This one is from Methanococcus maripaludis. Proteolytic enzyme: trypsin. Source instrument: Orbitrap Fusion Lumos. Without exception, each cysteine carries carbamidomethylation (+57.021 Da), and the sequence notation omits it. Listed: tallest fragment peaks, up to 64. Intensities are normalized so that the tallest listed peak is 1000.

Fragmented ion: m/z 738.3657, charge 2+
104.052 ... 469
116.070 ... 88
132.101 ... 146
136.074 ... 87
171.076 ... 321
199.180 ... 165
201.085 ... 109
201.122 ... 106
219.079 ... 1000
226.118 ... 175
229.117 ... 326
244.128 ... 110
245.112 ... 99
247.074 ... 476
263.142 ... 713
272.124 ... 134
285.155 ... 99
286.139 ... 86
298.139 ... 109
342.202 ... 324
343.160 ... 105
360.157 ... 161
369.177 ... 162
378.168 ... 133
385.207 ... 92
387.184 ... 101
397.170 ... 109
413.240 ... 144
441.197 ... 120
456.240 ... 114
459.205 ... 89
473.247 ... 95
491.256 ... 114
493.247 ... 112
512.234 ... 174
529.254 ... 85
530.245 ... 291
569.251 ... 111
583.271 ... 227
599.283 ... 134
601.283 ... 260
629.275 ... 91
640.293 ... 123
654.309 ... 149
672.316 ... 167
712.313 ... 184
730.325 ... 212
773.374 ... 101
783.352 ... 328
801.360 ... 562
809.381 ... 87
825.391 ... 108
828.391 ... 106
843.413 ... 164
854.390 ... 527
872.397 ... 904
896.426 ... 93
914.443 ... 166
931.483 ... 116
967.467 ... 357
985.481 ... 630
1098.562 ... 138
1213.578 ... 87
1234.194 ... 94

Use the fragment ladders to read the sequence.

Neutral precursor mass: 1474.717 Da, from m/z 738.3657 at charge 2+.

We read the y series from the C-terminus, starting from water plus a proton (19.018):
y1 132.101: +113.083 = L/I
y2 263.142: +131.041 = M
y3 378.168: +115.026 = D
y4 491.256: +113.088 = L/I
Delta mass, final y ion to intact peptide (MH+): 984.47 = a stretch that the mass alone does not identify

From the N-terminus, the b series, with one proton (1.007) as its origin:
b(n) 244.128: +243.121 = a gap that fits D + K, or G + W, or R + S (order open)
b(n) 387.184: +143.056 = E(+14.02)
b(n) 530.245: +143.061 = E(+14.02)
b(n) 601.283: +71.038 = A
b(n) 672.316: +71.033 = A
b(n) 801.360: +129.044 = E
b(n) 872.397: +71.037 = A
b(n) 985.481: +113.084 = L/I
b(n) 1098.562: +113.081 = L/I
(MH+ - H2O) less the final b ion: 359.15 = a stretch that the mass alone does not identify

Combined: <243.121>E(+14.02)E(+14.02)AAEALLDML. These steps give only the mass of each gap. Read L as L or I.

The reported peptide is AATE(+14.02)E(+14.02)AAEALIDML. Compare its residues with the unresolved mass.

The gap of 243.121 is AAT, calculated 243.122.
Peptide mass: 1474.723 Da (calculated).

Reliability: 90%
Assigned peaks:
132.101,y1
263.142,y2
378.168,y3
491.256,y4
244.128,b3
387.184,b4
530.245,b5
601.283,b6
672.316,b7
801.360,b8
872.397,b9
985.481,b10
1098.562,b11
360.157,y3-18
226.118,b3-18
369.177,b4-18
512.234,b5-18
583.271,b6-18
654.309,b7-18
783.352,b8-18
854.390,b9-18
967.467,b10-18
201.085,internal AE
201.122,internal ID-28
219.079,internal DM-28
229.117,internal ID
245.112,internal TE(+14.02)
247.074,internal DM
272.124,internal AAE
286.139,internal E(+14.02)AA
342.202,internal LID
343.160,internal AAEA
385.207,internal AEAL
413.240,internal ALID
459.205,internal ATE(+14.02)E(+14.02)
104.052,imm(M)